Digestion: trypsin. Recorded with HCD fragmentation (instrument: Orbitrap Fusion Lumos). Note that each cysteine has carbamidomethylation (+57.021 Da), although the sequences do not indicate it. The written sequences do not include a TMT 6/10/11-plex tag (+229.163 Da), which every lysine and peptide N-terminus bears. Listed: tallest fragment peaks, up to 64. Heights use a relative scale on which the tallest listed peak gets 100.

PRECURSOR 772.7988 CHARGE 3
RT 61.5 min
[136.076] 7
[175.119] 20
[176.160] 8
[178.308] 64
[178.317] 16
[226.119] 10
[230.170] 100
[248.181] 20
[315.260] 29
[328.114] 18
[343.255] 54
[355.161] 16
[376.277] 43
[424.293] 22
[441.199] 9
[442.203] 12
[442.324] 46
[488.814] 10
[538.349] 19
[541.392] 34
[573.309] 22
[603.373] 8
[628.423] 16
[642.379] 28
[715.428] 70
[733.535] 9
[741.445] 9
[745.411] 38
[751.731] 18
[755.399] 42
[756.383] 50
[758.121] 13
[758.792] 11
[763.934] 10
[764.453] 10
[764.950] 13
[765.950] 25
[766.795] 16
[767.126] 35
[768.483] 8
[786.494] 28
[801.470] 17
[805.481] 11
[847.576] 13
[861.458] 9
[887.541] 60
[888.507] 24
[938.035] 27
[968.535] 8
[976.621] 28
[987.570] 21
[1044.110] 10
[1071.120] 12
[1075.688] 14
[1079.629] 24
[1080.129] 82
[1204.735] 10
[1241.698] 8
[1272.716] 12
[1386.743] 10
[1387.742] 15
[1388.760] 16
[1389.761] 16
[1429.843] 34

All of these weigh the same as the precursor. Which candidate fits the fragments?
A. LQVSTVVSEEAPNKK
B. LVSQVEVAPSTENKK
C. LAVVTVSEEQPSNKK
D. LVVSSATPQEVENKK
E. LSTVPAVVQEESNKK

LVVSSATPQEVENKK, option D.

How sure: 0.99
Fragment matches:
* 226.119 = internal PQ
* 230.170 = intact tag
* 315.260 = a(1)
* 343.255 = b(1)
* 355.161 = internal PQE
* 376.277 = y(1)
* 424.293 = y(3) 2+
* 442.324 = b(2)
* 488.814 = y(4) 2+
* 538.349 = y(5) 2+
* 541.392 = b(3)
* 628.423 = b(4)
* 715.428 = y(8) 2+
* 733.535 = y(2)
* 765.950 = y(9) 2+
* 766.795 = p-H2O 3+
* 767.126 = p-NH3 3+
* 768.483 = b(6)-H2O
* 786.494 = b(6)
* 801.470 = y(10) 2+
* 847.576 = y(3)
* 887.541 = b(7)
* 888.507 = y(12) 2+
* 938.035 = y(13) 2+
* 976.621 = y(4)
* 987.570 = y(14) 2+
* 1075.688 = y(5)
* 1204.735 = y(6)
* 1241.698 = b(10)
* 1429.843 = y(8)